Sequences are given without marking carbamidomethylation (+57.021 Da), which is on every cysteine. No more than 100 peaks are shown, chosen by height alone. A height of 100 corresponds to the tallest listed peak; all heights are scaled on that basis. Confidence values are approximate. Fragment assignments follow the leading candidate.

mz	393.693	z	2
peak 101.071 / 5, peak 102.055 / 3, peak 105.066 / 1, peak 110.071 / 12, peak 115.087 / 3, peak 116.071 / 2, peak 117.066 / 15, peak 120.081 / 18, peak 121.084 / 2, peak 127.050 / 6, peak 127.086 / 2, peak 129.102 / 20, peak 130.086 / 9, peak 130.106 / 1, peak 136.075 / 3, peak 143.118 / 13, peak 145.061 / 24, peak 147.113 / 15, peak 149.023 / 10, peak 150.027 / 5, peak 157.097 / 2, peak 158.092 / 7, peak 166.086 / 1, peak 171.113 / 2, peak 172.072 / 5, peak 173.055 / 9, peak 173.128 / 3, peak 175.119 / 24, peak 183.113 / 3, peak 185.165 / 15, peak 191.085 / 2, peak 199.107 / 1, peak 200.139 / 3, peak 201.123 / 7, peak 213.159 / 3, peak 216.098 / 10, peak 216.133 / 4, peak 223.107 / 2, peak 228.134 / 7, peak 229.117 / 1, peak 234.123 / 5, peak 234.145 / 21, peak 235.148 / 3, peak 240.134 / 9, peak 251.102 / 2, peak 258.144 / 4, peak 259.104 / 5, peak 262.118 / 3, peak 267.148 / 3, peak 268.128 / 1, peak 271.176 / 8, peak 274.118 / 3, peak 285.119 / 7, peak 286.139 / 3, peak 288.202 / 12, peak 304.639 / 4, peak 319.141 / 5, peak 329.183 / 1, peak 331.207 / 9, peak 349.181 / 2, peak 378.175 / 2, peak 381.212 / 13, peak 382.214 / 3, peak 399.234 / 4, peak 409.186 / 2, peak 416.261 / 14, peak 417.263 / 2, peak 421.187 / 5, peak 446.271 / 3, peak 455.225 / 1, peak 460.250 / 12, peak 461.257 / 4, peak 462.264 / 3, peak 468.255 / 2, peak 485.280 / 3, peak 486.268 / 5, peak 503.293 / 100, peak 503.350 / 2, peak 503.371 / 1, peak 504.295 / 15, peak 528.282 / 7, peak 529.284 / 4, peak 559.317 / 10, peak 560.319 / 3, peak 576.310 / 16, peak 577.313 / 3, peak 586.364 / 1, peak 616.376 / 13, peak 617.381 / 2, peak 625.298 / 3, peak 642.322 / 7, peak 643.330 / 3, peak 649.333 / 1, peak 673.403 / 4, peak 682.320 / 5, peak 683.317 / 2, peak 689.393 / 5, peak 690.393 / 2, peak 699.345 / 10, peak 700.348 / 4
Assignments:
- b2, 145.06
- y2, 234.15
- y1-H2O, 129.10
- F immonium, 120.08
- a2, 117.07
- y1, 147.11
- y3, 381.21
- y6, 699.35
- y1-NH3, 130.09
- y5, 642.32
- y4, 528.28
- b2-H2O, 127.05
- int(GNF), 319.14
- y6-NH3, 682.32
- b3, 259.10
- y2-H2O, 216.13
- y6 iso1, 700.35
- y4 iso1, 529.28
- y5-NH3, 625.30
- y3 iso1, 382.21
- y5 iso1, 643.33
- y2 iso1, 235.15
- int(NFF), 409.19
- F immonium iso1, 121.08
- y1-H2O iso1, 130.11
Possible sequences:
1. SGNFFSK | 0.99
Mods: none | Formula: C36H51N9O11 | Calculated mass: 785.3708 Da | Matched intensity: 30% | Bond coverage: 6 of 6 | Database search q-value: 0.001 | Protein: Antifreeze protein (D9Q98_007846, A0A9D4THN4) | Location: 219-225 | Observed mass: 785.371 Da

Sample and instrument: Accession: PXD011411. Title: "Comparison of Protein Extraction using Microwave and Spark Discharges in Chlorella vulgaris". The sample analysed here came from Chlorella vulgaris. Sample conditions: material: whole cells; treatment: spark discharge; extract: pellet; time: directly processed. Proteolysis: trypsin. The measurements used Q Exactive as the mass spectrometer and HCD for fragmentation.